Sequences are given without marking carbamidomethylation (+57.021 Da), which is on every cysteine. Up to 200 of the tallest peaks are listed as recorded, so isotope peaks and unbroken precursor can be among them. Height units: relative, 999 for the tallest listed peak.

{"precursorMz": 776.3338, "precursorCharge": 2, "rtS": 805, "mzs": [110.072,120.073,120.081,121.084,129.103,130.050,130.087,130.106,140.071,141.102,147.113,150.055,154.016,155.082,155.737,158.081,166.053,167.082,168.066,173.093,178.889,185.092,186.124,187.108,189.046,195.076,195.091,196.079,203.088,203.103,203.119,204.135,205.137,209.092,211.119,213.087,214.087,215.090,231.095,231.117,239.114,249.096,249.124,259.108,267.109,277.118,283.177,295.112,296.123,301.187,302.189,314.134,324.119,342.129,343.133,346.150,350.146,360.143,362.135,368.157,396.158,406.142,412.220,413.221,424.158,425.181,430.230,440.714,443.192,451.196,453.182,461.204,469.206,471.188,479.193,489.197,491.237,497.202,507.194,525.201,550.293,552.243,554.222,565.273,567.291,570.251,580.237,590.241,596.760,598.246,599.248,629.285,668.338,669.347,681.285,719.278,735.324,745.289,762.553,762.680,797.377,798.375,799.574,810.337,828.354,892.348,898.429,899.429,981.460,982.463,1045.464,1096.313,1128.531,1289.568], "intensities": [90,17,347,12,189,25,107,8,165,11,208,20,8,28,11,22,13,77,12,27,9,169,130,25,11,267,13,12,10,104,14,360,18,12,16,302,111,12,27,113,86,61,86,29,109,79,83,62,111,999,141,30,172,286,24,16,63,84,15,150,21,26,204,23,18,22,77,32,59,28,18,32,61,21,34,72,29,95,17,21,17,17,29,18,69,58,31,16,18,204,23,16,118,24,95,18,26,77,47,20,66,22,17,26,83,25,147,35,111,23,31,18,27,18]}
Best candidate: ETEFM(ox)TETHEPGK
Chance of being right: 0.99
Chemical formula: C65H98N16O26S; Calculated mass: 1550.6559 Da; Matched intensity: 66%; Cleavages seen: 11 of 12; From protein: Oleosin 20.3 kDa (OL2, Q42431); Species: Arabidopsis thaliana; Precursor neutral mass: 1550.653 Da
Peak assignments:
y1	147.113
y2	204.135
y3	301.187
y4	430.230
y5	567.291
y6	668.338
y7	797.377
y8	898.429
y9	1045.464
b2	231.095
b3	360.143
y1-H2O	129.103
y1-NH3	130.087
y2-H2O	186.124
y2-NH3	187.108
y3-H2O	283.177
y4-H2O	412.220
y8-H2O^2	440.714
y9-CH4SO	981.460
y10-CH4SO	1128.531
b2-H2O	213.087
b3-H2O	342.129
b4-H2O	489.197
a2	203.103
PG internal	155.082
TH-CO internal	211.119
TH internal	239.114
EF-CO internal	249.124
EF-H2O internal	259.108
HE internal	267.109
EF internal	277.118
FM(ox) internal	295.112
ETH-H2O internal	350.146
ETH internal	368.157
FM(ox)T internal	396.158
TETH internal	469.206
ETHE internal	497.202
TEFM(ox) internal	525.201
immonium H	110.072
immonium F	120.081
immonium F iso1	121.084
y1-H2O iso1	130.106
y2 iso1	205.137
y3 iso1	302.189
b3-H2O iso1	343.133
y4-H2O iso1	413.221
y6 iso1	669.347
y7 iso1	798.375
y8 iso1	899.429
y9-CH4SO iso1	982.463

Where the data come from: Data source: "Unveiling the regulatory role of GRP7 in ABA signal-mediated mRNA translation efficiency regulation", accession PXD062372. Sample: Arabidopsis thaliana. Sample details: material: seedlings, 3 days old; strain: Col-0; genotype: wild type (no FLAG tag); extract: anti-FLAG immunoprecipitate; method: in-gel digest, nanoLC-MS/MS Q Exactive. Peptides were generated by digestion with trypsin. Fragmentation used: HCD.